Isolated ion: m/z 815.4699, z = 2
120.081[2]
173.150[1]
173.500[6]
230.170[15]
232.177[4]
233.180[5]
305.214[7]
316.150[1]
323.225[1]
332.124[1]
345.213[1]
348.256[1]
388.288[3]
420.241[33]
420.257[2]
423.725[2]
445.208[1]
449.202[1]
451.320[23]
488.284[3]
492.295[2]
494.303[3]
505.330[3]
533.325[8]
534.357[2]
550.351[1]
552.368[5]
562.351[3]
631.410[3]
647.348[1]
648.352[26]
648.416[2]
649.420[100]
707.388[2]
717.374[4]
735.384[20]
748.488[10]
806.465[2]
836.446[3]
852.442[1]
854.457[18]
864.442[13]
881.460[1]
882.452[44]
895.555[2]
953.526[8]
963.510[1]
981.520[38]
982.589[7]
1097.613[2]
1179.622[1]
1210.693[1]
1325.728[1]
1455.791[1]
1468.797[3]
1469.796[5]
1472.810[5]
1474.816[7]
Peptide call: (+304.21)-DIDSFVPTK(+304.21) - 99%
Chemical formula: C62[13C]14H122N12[15N]4O22
Calculated mass: 1628.9271 Da
Protein: Dihydrolipoyllysine-residue acetyltransferase component of pyruvate dehydrogenase complex, mitochondrial (Dlat, P08461)
Position in protein: 374-382
Precursor neutral mass: 1628.925 Da
Order not shown by the fragments: none
What each peak is:
Imm-F: 120.081
tag ion: 305.214
int(IDS): 316.150
b1: 420.241
int(DSFV): 449.202
y1: 451.320
a2: 505.330
b2: 533.325
y2-H2O: 534.357
y2: 552.368
y3-H2O: 631.410
b3: 648.352
y3: 649.420
a4: 707.388
b4-H2O: 717.374
b4: 735.384
y4: 748.488
precursor-H2O^2: 806.465
a5: 854.457
b5-H2O: 864.442
b5: 882.452
y5: 895.555
a6: 953.526
b6-H2O: 963.510
b6: 981.520
y6: 982.589
y7: 1097.613
b8: 1179.622
y8: 1210.693

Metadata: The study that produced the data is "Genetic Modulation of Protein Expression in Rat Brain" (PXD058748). Source species: Rattus norvegicus. Sample conditions: material: whole brain. Proteins were cut into peptides with trypsin. Precursors were fragmented using HCD; instrument: Orbitrap Fusion.